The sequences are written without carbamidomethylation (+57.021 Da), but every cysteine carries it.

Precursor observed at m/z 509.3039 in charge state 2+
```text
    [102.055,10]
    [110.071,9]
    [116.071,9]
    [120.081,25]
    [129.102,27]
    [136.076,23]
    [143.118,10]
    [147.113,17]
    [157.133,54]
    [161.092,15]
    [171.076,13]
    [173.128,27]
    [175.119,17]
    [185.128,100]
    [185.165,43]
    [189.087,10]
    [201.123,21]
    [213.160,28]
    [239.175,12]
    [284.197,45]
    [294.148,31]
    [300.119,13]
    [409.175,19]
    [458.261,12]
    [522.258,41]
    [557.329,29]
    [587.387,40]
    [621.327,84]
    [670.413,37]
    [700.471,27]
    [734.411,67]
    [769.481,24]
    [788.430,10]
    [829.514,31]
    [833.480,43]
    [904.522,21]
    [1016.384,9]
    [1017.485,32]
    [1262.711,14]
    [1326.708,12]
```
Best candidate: LAVIVLDM[Oxidation]K
Estimated confidence: firm
Next best: none in contention
Error: -0.7 ppm
Matched intensity: 65%
Bond coverage: 8 of 8
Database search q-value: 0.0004
Order not shown by the fragments: none
Annotated peaks:
```text
    [102.055,10] <?>
    [110.071,9] <?>
    [116.071,9] <?>
    [120.081,25] <?>
    [129.102,27] <y(1)-H2O>
    [136.076,23] <?>
    [143.118,10] <?>
    [147.113,17] <y(1)>
    [157.133,54] <a(2)>
    [161.092,15] <?>
    [171.076,13] <?>
    [173.128,27] <?>
    [175.119,17] <?>
    [185.128,100] <b(2)>
    [185.165,43] <int(VI-CO)>
    [189.087,10] <?>
    [201.123,21] <?>
    [213.160,28] <int(VI)>
    [239.175,12] <?>
    [284.197,45] <b(3)>
    [294.148,31] <y(2)>
    [300.119,13] <?>
    [409.175,19] <y(3)>
    [458.261,12] <y(4)-CH4SO>
    [522.258,41] <y(4)>
    [557.329,29] <y(5)-CH4SO>
    [587.387,40] <?>
    [621.327,84] <y(5)>
    [670.413,37] <y(6)-CH4SO>
    [700.471,27] <?>
    [734.411,67] <y(6)>
    [769.481,24] <y(7)-CH4SO>
    [788.430,10] <?>
    [829.514,31] <?>
    [833.480,43] <y(7)>
    [904.522,21] <y(8)>
    [1016.384,9] <?>
    [1017.485,32] <?>
    [1262.711,14] <?>
    [1326.708,12] <?>
```

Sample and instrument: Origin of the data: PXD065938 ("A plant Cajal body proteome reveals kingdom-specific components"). The sample comes from Nicotiana benthamiana. Experimental condition: material: leaf nuclear fractions and isolated Cajal bodies; extract: fluorescence-activated sorted nuclei and particles, crosslink reversed; method: label-free, Orbitrap Exploris 480, top20 HCD; pooled peak list. Digestion of the proteins employed trypsin. Fragments with a clear isotope pattern were recalculated as singly charged ions.